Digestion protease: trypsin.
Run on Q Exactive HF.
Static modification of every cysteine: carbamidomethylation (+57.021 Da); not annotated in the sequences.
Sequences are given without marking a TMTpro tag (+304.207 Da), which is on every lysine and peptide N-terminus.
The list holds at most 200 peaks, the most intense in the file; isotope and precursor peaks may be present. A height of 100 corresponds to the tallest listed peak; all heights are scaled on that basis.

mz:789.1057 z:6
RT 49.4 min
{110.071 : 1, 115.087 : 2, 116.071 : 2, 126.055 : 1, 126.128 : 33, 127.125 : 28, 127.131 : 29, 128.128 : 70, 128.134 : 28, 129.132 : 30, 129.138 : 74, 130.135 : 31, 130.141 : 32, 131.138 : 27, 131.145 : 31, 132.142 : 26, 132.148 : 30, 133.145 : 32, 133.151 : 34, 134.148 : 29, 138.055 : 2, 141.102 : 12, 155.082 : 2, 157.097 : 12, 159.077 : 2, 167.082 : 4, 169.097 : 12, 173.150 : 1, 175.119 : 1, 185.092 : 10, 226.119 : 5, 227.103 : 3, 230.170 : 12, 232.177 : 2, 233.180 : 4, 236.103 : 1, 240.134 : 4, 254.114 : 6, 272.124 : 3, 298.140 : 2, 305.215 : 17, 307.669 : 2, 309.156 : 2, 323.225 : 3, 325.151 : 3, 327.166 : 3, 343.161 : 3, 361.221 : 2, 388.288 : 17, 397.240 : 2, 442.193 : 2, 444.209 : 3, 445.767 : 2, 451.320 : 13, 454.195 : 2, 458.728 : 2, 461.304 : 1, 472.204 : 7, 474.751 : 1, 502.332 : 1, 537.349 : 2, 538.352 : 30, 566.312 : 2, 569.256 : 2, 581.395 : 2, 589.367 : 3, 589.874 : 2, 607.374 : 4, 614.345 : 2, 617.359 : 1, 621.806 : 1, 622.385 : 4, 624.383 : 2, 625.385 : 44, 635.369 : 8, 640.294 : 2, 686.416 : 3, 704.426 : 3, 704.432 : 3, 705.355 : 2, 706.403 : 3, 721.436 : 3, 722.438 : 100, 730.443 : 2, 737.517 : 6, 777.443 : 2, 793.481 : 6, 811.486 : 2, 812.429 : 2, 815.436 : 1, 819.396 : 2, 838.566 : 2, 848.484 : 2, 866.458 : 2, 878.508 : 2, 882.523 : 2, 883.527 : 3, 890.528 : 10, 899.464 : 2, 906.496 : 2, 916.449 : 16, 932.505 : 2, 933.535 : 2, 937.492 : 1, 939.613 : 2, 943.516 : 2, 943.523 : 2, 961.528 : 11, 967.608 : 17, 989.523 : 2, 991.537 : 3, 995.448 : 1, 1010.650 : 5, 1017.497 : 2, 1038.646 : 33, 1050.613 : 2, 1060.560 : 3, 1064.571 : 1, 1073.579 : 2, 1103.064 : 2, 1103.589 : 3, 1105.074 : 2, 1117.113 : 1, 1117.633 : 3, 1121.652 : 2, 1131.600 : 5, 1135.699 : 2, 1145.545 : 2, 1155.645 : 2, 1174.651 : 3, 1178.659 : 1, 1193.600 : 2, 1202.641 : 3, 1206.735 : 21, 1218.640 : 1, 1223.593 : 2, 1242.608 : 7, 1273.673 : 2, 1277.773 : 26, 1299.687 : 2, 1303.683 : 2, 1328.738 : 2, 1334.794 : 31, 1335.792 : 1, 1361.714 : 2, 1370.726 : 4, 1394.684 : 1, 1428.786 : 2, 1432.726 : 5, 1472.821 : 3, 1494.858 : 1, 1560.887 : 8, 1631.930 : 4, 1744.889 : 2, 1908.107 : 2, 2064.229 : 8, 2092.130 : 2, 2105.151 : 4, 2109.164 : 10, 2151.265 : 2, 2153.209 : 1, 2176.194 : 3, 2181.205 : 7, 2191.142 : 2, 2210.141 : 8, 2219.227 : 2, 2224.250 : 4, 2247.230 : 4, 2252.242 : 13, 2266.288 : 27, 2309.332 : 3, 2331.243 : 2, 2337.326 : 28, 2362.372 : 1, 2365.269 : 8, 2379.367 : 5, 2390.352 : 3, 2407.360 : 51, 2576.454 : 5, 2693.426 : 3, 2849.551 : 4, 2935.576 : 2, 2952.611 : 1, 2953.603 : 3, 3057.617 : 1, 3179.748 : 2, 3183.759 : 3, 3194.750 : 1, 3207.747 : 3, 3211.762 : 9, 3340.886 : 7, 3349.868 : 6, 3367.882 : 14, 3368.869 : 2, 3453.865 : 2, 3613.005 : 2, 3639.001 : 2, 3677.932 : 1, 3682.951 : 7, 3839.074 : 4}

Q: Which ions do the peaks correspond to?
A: 126.128 is reporter; 127.125 is reporter; 127.131 is reporter; 128.128 is reporter; 128.134 is reporter; 129.132 is reporter; 129.138 is reporter; 130.135 is reporter; 130.141 is reporter; 131.138 is reporter; 131.145 is reporter; 132.142 is reporter; 132.148 is reporter; 133.145 is reporter; 133.151 is reporter; 134.148 is reporter; 141.102 is int(AP-CO); 155.082 is int(GP); 157.097 is int(PS-CO); 159.077 is int(AS); 167.082 is int(PS-H2O); 169.097 is int(AP); 185.092 is int(PS); 226.119 is int(AGP); 227.103 is int(PE); 240.134 is int(APA); 254.114 is int(PSS-H2O); 272.124 is int(PSS); 298.140 is int(EAP); 305.215 is whole tag; 327.166 is int(PAAS); 343.161 is int(PSSA); 397.240 is y5^2; 442.193 is int(PAASD); 445.767 is y6^2; 451.320 is y1; 472.204 is int(PSSAE); 538.352 is y2; 569.256 is int(PSSAEP); 607.374 is y3-H2O; 617.359 is int(KSD-H2O); 625.385 is y3; 635.369 is int(KSD); 704.426 is y4-H2O; 706.403 is int(AKSD); 722.438 is y4; 730.443 is int(PEAK); 737.517 is b1; 793.481 is y5; 838.566 is b2; 890.528 is y6; 932.505 is int(PEAKSD); 939.613 is a3; 967.608 is b3; 1010.650 is a4; 1038.646 is b4; 1073.579 is y8-NH3; 1135.699 is b5; 1206.735 is b6; 1277.773 is b7; 1334.794 is b8; 1335.792 is b8 isotope; 1361.714 is y11; 1560.887 is b10; 1631.930 is b11; 2064.229 is b12; 2151.265 is b13; 2266.288 is b14; 2309.332 is a15; 2337.326 is b15; 2390.352 is b16-H2O; 2576.454 is b18; 2849.551 is b21

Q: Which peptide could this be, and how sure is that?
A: KTEAPAAGPEAKSDAAPAASDSKPSSAEPAPSSK
Reliability: very strong

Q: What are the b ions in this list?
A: b1, b2, b3, b4, b5, b6, b7, b8, b10, b11, b12, b13, b14, b15, b18 and b21.

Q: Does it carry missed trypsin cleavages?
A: The peptide has 2, after K1 and K12.